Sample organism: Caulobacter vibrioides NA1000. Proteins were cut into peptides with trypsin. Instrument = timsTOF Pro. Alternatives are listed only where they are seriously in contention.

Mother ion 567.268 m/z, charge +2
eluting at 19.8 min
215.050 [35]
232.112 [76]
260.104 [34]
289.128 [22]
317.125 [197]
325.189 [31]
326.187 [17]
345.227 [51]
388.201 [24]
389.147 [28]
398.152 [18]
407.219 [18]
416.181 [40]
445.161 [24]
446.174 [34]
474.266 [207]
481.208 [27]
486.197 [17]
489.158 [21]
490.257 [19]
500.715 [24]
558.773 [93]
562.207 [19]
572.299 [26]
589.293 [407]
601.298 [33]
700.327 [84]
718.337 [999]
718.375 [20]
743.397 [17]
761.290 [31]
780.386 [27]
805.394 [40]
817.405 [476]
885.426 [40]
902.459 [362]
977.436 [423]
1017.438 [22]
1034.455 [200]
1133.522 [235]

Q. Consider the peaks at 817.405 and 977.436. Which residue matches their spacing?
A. The gap is 160.031, which matches cysteine (C) with carbamidomethylation, residue mass 160.031.

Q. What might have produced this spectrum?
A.
1. VGC[Carbamidomethyl]VEDEAVR, probability 0.99

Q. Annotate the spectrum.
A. {"y3": 345.227, "y4": 474.266, "y5": 589.293, "y6": 718.337, "y7": 817.405, "y8": 977.436, "y9": 1034.455, "b3": 317.125, "y6-H2O": 700.327, "y9-NH3": 1017.438, "prec": 1133.522, "int C[Carbamidomethyl]V-CO": 232.112, "int C[Carbamidomethyl]V": 260.104, "int C[Carbamidomethyl]VE": 389.147}

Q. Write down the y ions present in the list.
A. y3, y4, y5, y6, y7, y8 and y9.

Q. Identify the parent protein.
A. L-aminopeptidase/D-esterase dmpA (CCNA_02269, A0A0H3C8M9), residues 18 to 27.

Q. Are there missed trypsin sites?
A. The peptide contains none.

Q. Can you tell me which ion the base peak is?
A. The ion observed at m/z 718.337 is y6. It represents the last 6 residues (EDEAVR), charge 1+.